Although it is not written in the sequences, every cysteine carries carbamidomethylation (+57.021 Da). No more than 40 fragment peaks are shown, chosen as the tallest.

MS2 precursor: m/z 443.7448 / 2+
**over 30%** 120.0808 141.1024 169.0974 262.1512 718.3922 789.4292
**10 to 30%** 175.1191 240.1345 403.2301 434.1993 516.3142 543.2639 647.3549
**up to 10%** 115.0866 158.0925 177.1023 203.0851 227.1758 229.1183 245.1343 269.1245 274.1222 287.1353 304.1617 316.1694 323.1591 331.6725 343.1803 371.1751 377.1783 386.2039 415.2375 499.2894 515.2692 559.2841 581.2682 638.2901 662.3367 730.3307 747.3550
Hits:
#1 PAAMLVER [0.99]
Theoretical neutral mass: 885.4742 Da
Precursor error: +0.9 ppm
Share of listed intensity explained: 72%
Cleavages seen: 7 of 7
Precursor neutral mass: 885.475 Da
Peak labels: a2 = 141.1024; y1-17 = 158.0925; b2 = 169.0974; y1 = 175.1191; internal-AM = 203.0851; internal-VE = 229.1183; b3 = 240.1345; internal-ML = 245.1343; internal-AAM = 274.1222; y2-17 = 287.1353; y2 = 304.1617; internal-AML = 316.1694; a4 = 343.1803; b4 = 371.1751; y3-17 = 386.2039; y3 = 403.2301; internal-AMLV = 415.2375; y4-17 = 499.2894; y4 = 516.3142; y5 = 647.3549; y6 = 718.3922; y7 = 789.4292

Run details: The sample was obtained from Homo sapiens. Sample details: clinical group: histologically normal; time: adult; material: urinary bladder; extract: basic reversed-phase peptide fractionation; method: basic reversed-phase fractionation, LTQ Orbitrap Elite; fraction: 06. Digestion of the proteins employed trypsin. The technique used to fragment the peptides was HCD.